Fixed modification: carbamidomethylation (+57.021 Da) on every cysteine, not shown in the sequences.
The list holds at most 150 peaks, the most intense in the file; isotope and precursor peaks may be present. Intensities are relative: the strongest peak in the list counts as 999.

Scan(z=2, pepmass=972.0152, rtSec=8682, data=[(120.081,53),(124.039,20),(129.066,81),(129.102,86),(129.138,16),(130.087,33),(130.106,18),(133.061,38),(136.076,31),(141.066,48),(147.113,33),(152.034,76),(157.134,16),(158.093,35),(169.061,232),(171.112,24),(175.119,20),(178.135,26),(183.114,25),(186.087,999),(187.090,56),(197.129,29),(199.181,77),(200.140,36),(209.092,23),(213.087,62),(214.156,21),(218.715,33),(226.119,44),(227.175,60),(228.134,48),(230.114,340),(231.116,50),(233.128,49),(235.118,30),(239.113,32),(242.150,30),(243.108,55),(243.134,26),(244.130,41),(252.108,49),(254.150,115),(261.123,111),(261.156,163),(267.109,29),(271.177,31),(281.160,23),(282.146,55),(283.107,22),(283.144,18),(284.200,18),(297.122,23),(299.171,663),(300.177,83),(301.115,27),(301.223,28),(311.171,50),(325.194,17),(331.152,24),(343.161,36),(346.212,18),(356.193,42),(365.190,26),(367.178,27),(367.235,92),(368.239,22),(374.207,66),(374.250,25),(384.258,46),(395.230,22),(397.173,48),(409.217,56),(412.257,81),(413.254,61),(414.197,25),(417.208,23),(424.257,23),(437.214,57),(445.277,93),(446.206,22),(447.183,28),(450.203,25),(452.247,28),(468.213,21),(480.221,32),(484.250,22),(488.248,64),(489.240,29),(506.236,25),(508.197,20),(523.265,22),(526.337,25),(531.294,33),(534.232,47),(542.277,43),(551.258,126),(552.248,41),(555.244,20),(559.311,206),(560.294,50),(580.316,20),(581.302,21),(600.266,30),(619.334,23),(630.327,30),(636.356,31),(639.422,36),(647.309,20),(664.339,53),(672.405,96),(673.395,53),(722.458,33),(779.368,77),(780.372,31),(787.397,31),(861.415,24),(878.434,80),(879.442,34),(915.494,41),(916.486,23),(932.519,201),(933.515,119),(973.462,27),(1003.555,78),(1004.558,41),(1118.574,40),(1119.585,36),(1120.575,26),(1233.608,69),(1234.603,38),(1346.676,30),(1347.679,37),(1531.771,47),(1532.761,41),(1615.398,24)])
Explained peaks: 147.113 (y1+ +K), 261.156 (y2+ +N), 445.277 (y4+ +AL), 559.311 (y5+ +N), 672.405 (y6+ +I), 932.519 (y8+ +PY), 1003.555 (y9+ +A), 1118.574 (y10+ +D), 1233.608 (y11+ +D), 1531.771 (y14+ +GQL), 186.087 (b2+ +GQ), 299.171 (b3+ +L), 412.257 (b4+ +L), 129.102 (y1-H2O+), 130.087 (y1-NH3+), 244.130 (y2-NH3+), 915.494 (y8-NH3+), 169.061 (b2-NH3+), 281.160 (b3-H2O+), 282.146 (b3-NH3+), 395.230 (b4-NH3+), 452.247 (b5-NH3+), 580.316 (b6-NH3+), 158.093 (a2+), 271.177 (a3+), 384.258 (a4+), 171.112 (LG internal), 199.181 (LL-CO internal), 200.140 (IN-CO internal), 214.156 (QL-CO internal), 227.175 (LL internal), 228.134 (IN internal), 233.128 (PY-CO internal), 242.150 (QL internal), 261.123 (PY internal), 374.207 (PYI internal), 414.197 (GQLD internal), 488.248 (PYIN internal), 136.076 (imm(Y)), 130.106 (y1-H2O+ 13C), 187.090 (b2+ 13C), 300.177 (b3+ 13C), 933.515 (y8+ 13C), 1004.558 (y9+ 13C), 1119.585 (y10+ 13C), 1234.603 (y11+ 13C)
Possible peptides: {"GQLLGQLDDAPYINALNK": "firm"}
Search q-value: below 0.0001
Protein match: HlyD-family secretion protein (PMI0618, B4ESV8)
Observed mass: 1942.016 Da

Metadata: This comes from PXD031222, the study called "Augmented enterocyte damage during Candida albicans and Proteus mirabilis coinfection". The study covers Candida albicans and Proteus mirabilis HI4320. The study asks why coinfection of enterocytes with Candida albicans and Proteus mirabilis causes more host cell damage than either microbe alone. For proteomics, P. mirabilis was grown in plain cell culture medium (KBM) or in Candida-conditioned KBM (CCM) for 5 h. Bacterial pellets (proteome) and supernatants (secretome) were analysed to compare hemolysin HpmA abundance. Recorded for this sample: strain: HI4320; medium: KBM cell culture medium; treatment: none (unconditioned medium); time: 5 h. Proteolysis: trypsin. Run on Q Exactive HF.